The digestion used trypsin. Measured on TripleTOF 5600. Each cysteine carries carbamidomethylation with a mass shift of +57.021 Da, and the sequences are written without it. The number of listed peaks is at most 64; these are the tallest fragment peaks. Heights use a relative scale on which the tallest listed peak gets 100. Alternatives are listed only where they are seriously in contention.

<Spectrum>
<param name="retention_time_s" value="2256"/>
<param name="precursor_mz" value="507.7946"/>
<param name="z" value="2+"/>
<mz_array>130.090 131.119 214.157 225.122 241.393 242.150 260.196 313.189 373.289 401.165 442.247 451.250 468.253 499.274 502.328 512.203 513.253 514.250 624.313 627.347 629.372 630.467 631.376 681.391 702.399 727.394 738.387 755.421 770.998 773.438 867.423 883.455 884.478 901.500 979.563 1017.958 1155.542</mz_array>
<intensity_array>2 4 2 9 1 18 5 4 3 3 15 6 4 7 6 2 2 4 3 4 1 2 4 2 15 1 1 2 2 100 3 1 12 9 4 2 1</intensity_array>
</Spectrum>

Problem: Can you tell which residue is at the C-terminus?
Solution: Lysine, symbol K.

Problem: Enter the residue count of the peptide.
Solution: 9 residues.

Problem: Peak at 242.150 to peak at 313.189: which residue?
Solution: Observed difference: 71.039. Matching residue: alanine (A). Residue mass: 71.037.

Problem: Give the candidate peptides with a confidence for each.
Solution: LQAAEELLK - very high

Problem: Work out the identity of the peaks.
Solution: 214.157 a2+, 225.122 b2-NH3+, 242.150 b2+, 260.196 y2+, 313.189 b3+, 401.165 AAEE internal, 442.247 y8-H2O++, 451.250 y8++, 499.274 prec-NH3++, 502.328 y4+, 631.376 y5+, 702.399 y6+, 755.421 y7-H2O+, 773.438 y7+, 884.478 y8-NH3+, 901.500 y8+